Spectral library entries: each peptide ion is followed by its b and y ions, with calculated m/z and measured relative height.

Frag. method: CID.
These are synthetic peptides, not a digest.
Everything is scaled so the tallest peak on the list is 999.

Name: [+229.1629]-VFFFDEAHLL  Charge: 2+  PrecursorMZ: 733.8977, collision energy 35
• 329.239 → 10 b1
• 382.245 → 30 y3
• 453.282 → 20 y4
• 476.307 → 10 b2
• 582.325 → 30 y5
• 611.808 → 999 b8++
• 623.375 → 30 b3
• 668.350 → 549 b9++
• 770.444 → 30 b4
• 885.471 → 170 b5
• 1014.513 → 130 b6
• 1085.551 → 440 b7
• 1138.557 → 10 y9
• 1222.609 → 20 b8

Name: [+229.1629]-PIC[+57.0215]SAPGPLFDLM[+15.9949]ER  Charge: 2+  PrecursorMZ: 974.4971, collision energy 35
• 440.307 → 166 b2
• 564.281 → 333 y4
• 600.338 → 166 b3
• 687.370 → 333 b4
• 758.407 → 999 b5
• 1190.587 → 666 y10
• 1384.713 → 833 b11

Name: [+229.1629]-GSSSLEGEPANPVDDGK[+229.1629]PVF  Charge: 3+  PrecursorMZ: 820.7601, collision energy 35
• 362.207 → 120 y3
• 601.835 → 40 y9++
• 658.856 → 60 y10++
• 661.372 → 30 b5
• 694.375 → 20 y11++
• 719.465 → 20 y4
• 742.901 → 150 y12++
• 776.487 → 40 y5
• 790.414 → 50 b6
• 835.933 → 10 y14++
• 891.514 → 20 y6
• 976.478 → 200 b8
• 1006.541 → 40 y7
• 1050.036 → 999 b17++
• 1144.568 → 30 b10
• 1202.662 → 60 y9
• 1258.611 → 50 b11

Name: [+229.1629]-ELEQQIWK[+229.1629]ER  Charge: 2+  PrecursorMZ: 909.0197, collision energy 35
• 304.162 → 30 y2
• 359.213 → 320 b1
• 472.297 → 270 b2
• 480.795 → 20 y5++
• 544.824 → 70 y6++
• 601.339 → 649 b3
• 608.854 → 230 y7++
• 661.419 → 190 y3
• 673.375 → 40 y8++
• 729.398 → 999 b4
• 757.443 → 200 b8++
• 821.964 → 559 b9++
• 847.499 → 509 y4
• 857.457 → 410 b5
• 960.583 → 250 y5
• 970.541 → 400 b6
• 1088.641 → 190 y6
• 1156.620 → 130 b7
• 1216.700 → 609 y7
• 1345.743 → 280 y8
• 1458.827 → 390 y9
• 1513.878 → 90 b8
• 1642.921 → 629 b9

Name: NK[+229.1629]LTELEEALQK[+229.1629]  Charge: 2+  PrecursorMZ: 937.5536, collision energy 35
• 376.276 → 180 y1
• 473.774 → 10 y6++
• 504.334 → 160 y2
• 617.418 → 170 y3
• 701.903 → 50 y10++
• 749.919 → 20 b11++
• 880.532 → 10 y11++
• 928.567 → 999 b6
• 1257.689 → 120 b9
• 1370.773 → 120 b10
• 1498.831 → 140 b11

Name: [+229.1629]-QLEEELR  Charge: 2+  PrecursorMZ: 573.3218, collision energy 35
• 175.119 → 60 y1
• 288.203 → 669 y2
• 358.229 → 110 b1
• 417.246 → 130 y3
• 471.313 → 90 b2
• 546.288 → 190 y4
• 600.355 → 240 b3
• 675.331 → 50 y5
• 729.398 → 270 b4
• 788.415 → 110 y6
• 858.441 → 999 b5
• 971.525 → 170 b6

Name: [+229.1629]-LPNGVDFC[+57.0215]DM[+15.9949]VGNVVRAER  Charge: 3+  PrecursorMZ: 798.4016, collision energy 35
• 315.688 → 143 y5++
• 343.254 → 428 b1
• 573.806 → 285 y10++
• 784.869 → 571 y13++
• 825.467 → 714 b6
• 1025.975 → 999 y18++
• 1110.043 → 428 b18++
• 1247.593 → 285 b9

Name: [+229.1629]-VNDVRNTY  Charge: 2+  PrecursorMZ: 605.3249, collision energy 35
• 329.239 → 30 b1
• 407.243 → 40 b5++
• 443.282 → 20 b2
• 464.264 → 30 b6++
• 514.788 → 160 b7++
• 553.273 → 30 y4
• 558.308 → 999 b3
• 652.341 → 919 y5
• 657.377 → 40 b4
• 881.411 → 40 y7

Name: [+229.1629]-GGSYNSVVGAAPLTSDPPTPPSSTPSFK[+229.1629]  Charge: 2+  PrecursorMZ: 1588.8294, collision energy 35
• 707.429 → 80 y4
• 708.351 → 40 b5
• 795.383 → 50 b6
• 808.477 → 20 y5
• 894.452 → 80 b7
• 895.509 → 30 y6
• 982.541 → 20 y7
• 993.520 → 120 b8
• 1050.542 → 60 b9
• 1079.593 → 20 y8
• 1121.579 → 150 b10
• 1176.646 → 240 y9
• 1192.616 → 250 b11
• 1277.694 → 60 y10
• 1374.747 → 30 y11
• 1402.753 → 30 b13
• 1471.799 → 999 y12
• 1503.800 → 20 b14
• 1705.859 → 679 b16
• 1774.906 → 10 y15
• 1985.043 → 50 y17